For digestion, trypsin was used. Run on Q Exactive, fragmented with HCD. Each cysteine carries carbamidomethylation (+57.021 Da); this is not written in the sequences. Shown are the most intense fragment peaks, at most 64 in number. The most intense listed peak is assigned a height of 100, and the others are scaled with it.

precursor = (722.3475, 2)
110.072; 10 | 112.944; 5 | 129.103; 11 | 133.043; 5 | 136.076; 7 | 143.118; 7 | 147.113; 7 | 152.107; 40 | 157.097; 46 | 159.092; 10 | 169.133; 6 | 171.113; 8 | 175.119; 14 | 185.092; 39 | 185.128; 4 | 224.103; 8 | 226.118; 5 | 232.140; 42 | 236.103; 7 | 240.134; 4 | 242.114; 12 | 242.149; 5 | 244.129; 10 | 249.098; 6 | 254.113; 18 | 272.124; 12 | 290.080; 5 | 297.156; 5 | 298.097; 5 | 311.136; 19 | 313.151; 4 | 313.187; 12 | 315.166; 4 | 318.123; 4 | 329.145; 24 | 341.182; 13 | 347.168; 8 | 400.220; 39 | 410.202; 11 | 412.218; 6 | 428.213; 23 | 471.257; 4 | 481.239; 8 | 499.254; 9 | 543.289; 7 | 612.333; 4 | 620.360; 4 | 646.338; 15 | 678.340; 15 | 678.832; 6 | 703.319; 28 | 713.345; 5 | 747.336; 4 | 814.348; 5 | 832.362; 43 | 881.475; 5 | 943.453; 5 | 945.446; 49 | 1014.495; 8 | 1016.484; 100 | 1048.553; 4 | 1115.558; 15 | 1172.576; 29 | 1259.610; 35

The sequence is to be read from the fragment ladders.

For precursor m/z 722.3475 and charge 2+: neutral mass 1442.680 Da.

In the y series, reading runs from the C-terminus and begins at water plus a proton (19.018):
y1 175.119: +156.101 = R
y2 232.140: +57.021 = G
y3 347.168: +115.028 = D
y? 543.289: +196.121 = tentatively P + V, order unknown
y? 703.319: +160.030 = C(+57.02)
y? 832.362: +129.043 = E
y? 945.446: +113.084 = L/I
y? 1016.484: +71.038 = A
y? 1115.558: +99.074 = V
y? 1172.576: +57.018 = G
y? 1259.610: +87.034 = S
From the last y ion up to MH+: 184.08 = tentatively P + S, order unknown

We read the b series from the N-terminus, starting from a proton (1.007):
b2 185.092: +184.085 = tentatively P + S, order unknown
b3 272.124: +87.032 = S
b4 329.145: +57.021 = G
b5 428.213: +99.068 = V
b6 499.254: +71.041 = A
b7 612.333: +113.079 = L/I

Result: [184.085 Da]SGVALEC[196.121 Da]DGR, incomplete where a mass is shown. Each L may be isoleucine.

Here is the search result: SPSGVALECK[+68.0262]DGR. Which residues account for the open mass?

184.085: SP, 184.085 by calculation
196.121: K[+68.0262], 196.121 by calculation
The whole peptide comes to 1442.682 Da, against 1442.680 measured.

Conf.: 99%
Peak assignments:
m/z 175.12: y(1)
m/z 232.14: y(2)
m/z 347.17: y(3)
m/z 543.29: y(4)
m/z 703.32: y(5)
m/z 832.36: y(6)
m/z 945.45: y(7)
m/z 1016.48: y(8)
m/z 1115.56: y(9)
m/z 1172.58: y(10)
m/z 1259.61: y(11)
m/z 678.83: y(12)++
m/z 185.09: b(2)
m/z 272.12: b(3)
m/z 329.15: b(4)
m/z 428.21: b(5)
m/z 499.25: b(6)
m/z 612.33: b(7)
m/z 814.35: y(6)-H2O
m/z 254.11: b(3)-H2O
m/z 311.14: b(4)-H2O
m/z 410.20: b(5)-H2O
m/z 481.24: b(6)-H2O
m/z 157.10: a(2)
m/z 244.13: a(3)
m/z 400.22: a(5)
m/z 471.26: a(6)
m/z 713.35: parent-H2O++
m/z 143.12: int(VA-CO)
m/z 171.11: int(VA)
m/z 185.13: int(AL)
m/z 224.10: int(PSG-H2O)
m/z 242.11: int(PSG)
m/z 290.08: int(EC)
m/z 315.17: int(SGVA)
m/z 341.18: int(PSGV)
m/z 412.22: int(PSGVA)
m/z 133.04: Imm-C(cam)